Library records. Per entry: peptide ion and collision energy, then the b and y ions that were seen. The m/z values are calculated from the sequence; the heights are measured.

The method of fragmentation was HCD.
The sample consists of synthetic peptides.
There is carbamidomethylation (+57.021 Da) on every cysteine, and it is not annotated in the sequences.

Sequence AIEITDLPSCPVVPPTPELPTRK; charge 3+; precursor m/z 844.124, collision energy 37
	[1135.647 100] (y10+)
	[568.327 36] (y10++)
	[185.128 31] (b2+)
	[314.171 28] (b3+)
	[840.494 18] (y7+)
	[1038.594 13] (y9+)
	[1430.837 12] (y13+)
	[614.398 11] (y5+)
	[501.314 9] (y4+)
	[420.751 8] (y7++)
	[1234.715 8] (y11+)
	[643.330 7] (b6+)
	[756.414 5] (b7+)
	[941.541 4] (y8+)
	[427.255 3] (b4+)
	[528.303 3] (b5+)
	[519.801 2] (y9++)
	[743.441 2] (y6+)
	[1333.784 2] (y12+)
	[1774.952 2] (y16+)
	[471.274 1] (y8++)
	[715.922 1] (y13++)
	[887.980 1] (y16++)

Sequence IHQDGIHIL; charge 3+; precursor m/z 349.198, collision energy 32
	[251.150 100] (b2+)
	[551.257 36] (b5+)
	[379.209 21] (b3+)
	[382.245 17] (y3+)
	[132.102 15] (y1+)
	[664.341 13] (b6+)
	[245.186 6] (y2+)
	[494.236 4] (b4+)
	[401.204 3] (b7++)
	[495.329 2] (y4+)
	[552.350 2] (y5+)

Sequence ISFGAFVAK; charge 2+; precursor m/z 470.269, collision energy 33
	[826.446 100] (y8+)
	[592.345 77] (y6+)
	[739.414 76] (y7+)
	[201.123 51] (b2+)
	[317.218 42] (y3+)
	[218.150 40] (y2+)
	[464.287 26] (y4+)
	[147.113 15] (y1+)
	[535.324 15] (y5+)
	[370.211 7] (y7++)

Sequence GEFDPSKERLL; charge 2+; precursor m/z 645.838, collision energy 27
	[842.509 100] (y7+)
	[421.758 90] (y7++)
	[552.806 68] (y9++)
	[187.071 35] (b2+)
	[479.272 26] (y8++)
	[449.167 20] (b4+)
	[957.536 16] (y8+)
	[580.291 13] (b10++)
	[523.749 12] (b9++)
	[745.457 12] (y6+)
	[530.330 11] (y4+)
	[334.140 10] (b3+)
	[1104.605 8] (y9+)
	[401.287 7] (y3+)
	[617.327 7] (y10++)
	[658.425 7] (y5+)
	[890.389 3] (b8+)
	[245.186 2] (y2+)
	[546.219 2] (b5+)
	[373.232 1] (y6++)
	[633.251 1] (b6+)
	[761.346 1] (b7+)

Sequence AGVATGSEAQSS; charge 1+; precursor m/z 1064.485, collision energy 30
	[673.315 100] (b8+)
	[744.352 85] (b9+)
	[766.321 53] (y8+)
	[872.411 51] (b10+)
	[228.134 47] (b3+)
	[457.241 40] (b6+)
	[400.219 34] (b5+)
	[321.140 32] (y3+)
	[299.171 22] (b4+)
	[544.273 22] (b7+)
	[959.443 22] (b11+)

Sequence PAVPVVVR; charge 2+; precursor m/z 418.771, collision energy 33
	[569.377 100] (y5+)
	[169.097 88] (b2+)
	[739.482 19] (y7+)
	[668.445 16] (y6+)
	[175.119 14] (y1+)
	[268.166 9] (b3+)
	[285.192 8] (y5++)
	[472.324 6] (y4+)
	[373.256 5] (y3+)
	[274.187 2] (y2+)

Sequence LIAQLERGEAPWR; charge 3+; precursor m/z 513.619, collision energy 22
	[656.841 100] (y11++)
	[227.175 9] (b2+)
	[713.383 9] (y12++)
	[621.323 8] (y10++)
	[557.294 4] (y9++)
	[500.752 3] (y8++)
	[298.213 1] (b3+)

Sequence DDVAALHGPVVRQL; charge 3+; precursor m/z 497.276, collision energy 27
	[580.849 100] (y11++)
	[630.383 37] (y12++)
	[453.269 32] (y8++)
	[231.061 30] (b2+)
	[545.330 26] (y10++)
	[768.473 23] (y7+)
	[330.130 11] (b3+)
	[509.811 10] (y9++)
	[711.451 10] (y6+)
	[905.532 5] (y8+)
	[416.262 3] (y3+)
	[515.330 3] (y4+)
	[687.896 3] (y13++)
	[132.102 2] (y1+)
	[401.167 2] (b4+)

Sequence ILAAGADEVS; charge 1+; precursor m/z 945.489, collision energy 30
	[298.213 100] (b3+)
	[741.378 75] (b8+)
	[227.175 69] (b2+)
	[612.335 58] (b7+)
	[426.271 44] (b5+)
	[497.308 32] (b6+)
	[369.250 31] (b4+)
	[840.446 25] (b9+)
	[648.284 17] (y7+)
	[449.188 7] (y4+)

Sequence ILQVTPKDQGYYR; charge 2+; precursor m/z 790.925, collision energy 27
	[1026.500 100] (y8+)
	[355.234 47] (b3+)
	[677.841 47] (y11++)
	[1127.548 47] (y9+)
	[686.326 27] (y5+)
	[1226.616 27] (y10+)
	[734.383 20] (y12++)
	[227.175 13] (b2+)
	[454.302 13] (b4+)
	[555.350 13] (b5+)
	[895.525 13] (b8+)
	[564.278 7] (y9++)
	[613.812 7] (y10++)
	[1354.675 7] (y11+)

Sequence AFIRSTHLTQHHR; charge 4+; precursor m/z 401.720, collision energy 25
	[462.588 100] (y11+++)
	[511.611 65] (y12+++)
	[396.217 21] (y6++)
	[312.178 16] (y2+)
	[175.119 14] (y1+)
	[678.343 11] (y5+)
	[339.675 9] (y5++)
	[424.894 9] (y10+++)
	[219.113 8] (b2+)
	[449.237 8] (y3+)
	[578.317 8] (b10++)
	[310.167 7] (y7+++)
	[464.747 7] (y7++)
	[577.295 7] (y4+)
	[407.222 6] (b7++)
	[225.122 5] (y3++)
	[676.378 5] (b6+)
	[156.593 3] (y2++)
	[514.288 3] (b9++)
	[646.847 3] (b11++)
	[289.151 2] (y4++)
	[431.567 2] (b11+++)
	[477.253 2] (b12+++)
	[515.271 2] (y8++)
	[791.427 2] (y6+)

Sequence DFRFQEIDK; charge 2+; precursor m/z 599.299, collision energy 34
	[541.785 100] (y8++)
	[262.140 93] (y2+)
	[823.373 87] (b6+)
	[147.113 69] (y1+)
	[936.457 39] (b7+)
	[1051.484 39] (b8+)
	[694.331 23] (b5+)
	[375.224 20] (y3+)
	[419.204 13] (b3+)
	[412.190 9] (b6++)
	[566.272 8] (b4+)
	[779.393 8] (y6+)
	[504.266 7] (y4+)
	[263.103 5] (b2+)
	[347.669 5] (b5++)
	[632.325 3] (y5+)
	[935.495 2] (y7+)

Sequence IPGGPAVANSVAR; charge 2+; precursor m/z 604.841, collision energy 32
	[548.299 100] (y12++)
	[998.538 34] (y11+)
	[617.337 30] (y6+)
	[884.495 15] (y9+)
	[716.405 13] (y7+)
	[442.751 10] (y9++)
	[941.516 10] (y10+)
	[546.299 7] (y5+)
	[787.442 7] (y8+)
	[1095.591 7] (y12+)
	[325.187 5] (b4+)
	[471.262 5] (y10++)
	[211.144 4] (b2+)
	[175.119 3] (y1+)
	[268.166 3] (b3+)
	[432.257 3] (y4+)
	[246.156 1] (y2+)